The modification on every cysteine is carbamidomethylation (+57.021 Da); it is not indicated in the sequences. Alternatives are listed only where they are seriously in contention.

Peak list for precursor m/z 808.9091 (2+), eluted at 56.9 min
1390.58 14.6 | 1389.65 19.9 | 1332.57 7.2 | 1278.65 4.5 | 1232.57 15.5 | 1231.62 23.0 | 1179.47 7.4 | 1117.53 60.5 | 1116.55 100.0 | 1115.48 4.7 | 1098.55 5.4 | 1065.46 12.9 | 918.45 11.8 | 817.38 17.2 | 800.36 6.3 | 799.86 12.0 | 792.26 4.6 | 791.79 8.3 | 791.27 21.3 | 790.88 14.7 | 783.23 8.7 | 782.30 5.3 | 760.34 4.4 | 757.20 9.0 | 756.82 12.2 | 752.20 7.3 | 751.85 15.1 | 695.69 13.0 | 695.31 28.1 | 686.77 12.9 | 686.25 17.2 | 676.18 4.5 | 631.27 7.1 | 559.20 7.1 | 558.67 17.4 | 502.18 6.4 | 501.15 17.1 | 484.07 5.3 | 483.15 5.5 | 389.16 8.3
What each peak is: 389.16 = y3+ +TLR, 631.27 = y5+ +EL, 760.34 = y6+ +E, 817.38 = y7+ +G, 918.45 = y8+ +T, 1116.55 = y10+ +PT, 558.67 = y10++, 1231.62 = y11+ +D, 1332.57 = y12+ +T, 1389.65 = y13+ +G, 695.31 = y13++, 751.85 = y14++ +L, 501.15 = b5+, 1115.48 = b11+, 1098.55 = y10-H2O+, 483.15 = b5-H2O+, 782.30 = b8-H2O+, 783.23 = b8-NH3+, 799.86 = prec-H2O++, 1117.53 = y10+ isotope, 1232.57 = y11+ isotope, 1390.58 = y13+ isotope
ID: NLGTDPTTGEELTLR
Confidence in the match: high
Competing matches: n/a
Molecular formula: C67H113N19O27; Precursor mass error: -1.0 ppm; Cleavages seen: 11 of 14; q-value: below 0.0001; Order not shown by the fragments: P6-T7, T13-R15

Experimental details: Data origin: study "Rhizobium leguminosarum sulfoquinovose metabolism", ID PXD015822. Source species: Rhizobium cf. leguminosarum. Experimental condition: material: whole cell lysate; treatment: sulfoquinovose. Protease for the digest: trypsin. The instrument was LTQ Orbitrap Elite, and the fragmentation method was CID. Fragment masses are of low resolution, good to about 0.5 m/z.